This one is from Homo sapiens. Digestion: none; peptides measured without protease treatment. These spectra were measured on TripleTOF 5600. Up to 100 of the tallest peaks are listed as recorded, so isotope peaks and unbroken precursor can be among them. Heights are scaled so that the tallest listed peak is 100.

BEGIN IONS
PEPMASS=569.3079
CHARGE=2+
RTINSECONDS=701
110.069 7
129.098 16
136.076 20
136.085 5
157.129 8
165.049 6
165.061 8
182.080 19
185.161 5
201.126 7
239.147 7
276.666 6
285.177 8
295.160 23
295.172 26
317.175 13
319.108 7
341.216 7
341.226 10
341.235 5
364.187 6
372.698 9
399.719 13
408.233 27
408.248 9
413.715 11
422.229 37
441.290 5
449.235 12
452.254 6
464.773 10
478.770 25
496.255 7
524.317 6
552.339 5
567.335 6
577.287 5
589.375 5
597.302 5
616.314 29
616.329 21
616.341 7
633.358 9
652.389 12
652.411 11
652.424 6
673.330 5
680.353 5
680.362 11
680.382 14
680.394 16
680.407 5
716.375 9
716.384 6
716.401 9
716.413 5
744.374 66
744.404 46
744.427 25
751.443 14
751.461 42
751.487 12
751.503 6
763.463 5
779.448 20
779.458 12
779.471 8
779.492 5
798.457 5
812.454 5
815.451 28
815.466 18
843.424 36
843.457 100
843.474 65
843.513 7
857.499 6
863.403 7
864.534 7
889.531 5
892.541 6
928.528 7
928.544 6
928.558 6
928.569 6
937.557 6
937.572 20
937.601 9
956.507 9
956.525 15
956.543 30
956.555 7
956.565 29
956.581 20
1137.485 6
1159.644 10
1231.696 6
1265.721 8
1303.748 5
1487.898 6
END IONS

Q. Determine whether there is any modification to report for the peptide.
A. Yes, modified as follows: oxidation on M5.

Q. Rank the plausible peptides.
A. ALRQM[+15.9949]QVLY
Estimated confidence: secure

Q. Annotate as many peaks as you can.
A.
136.076: immonium Y
157.129: a2
182.080: y1
295.160: y2
341.216: internal QVL
341.226: b3
364.187: b6-NH3^2
372.698: b6^2
413.715: b7-NH3^2
422.229: b7^2
452.254: b4-NH3
478.770: b8^2
616.329: b5
680.382: b6-CH4SO
716.384: a6
744.374: b6
779.448: b7-CH4SO
815.451: a7
843.457: b7
892.541: b8-CH4SO
928.544: a8
956.543: b8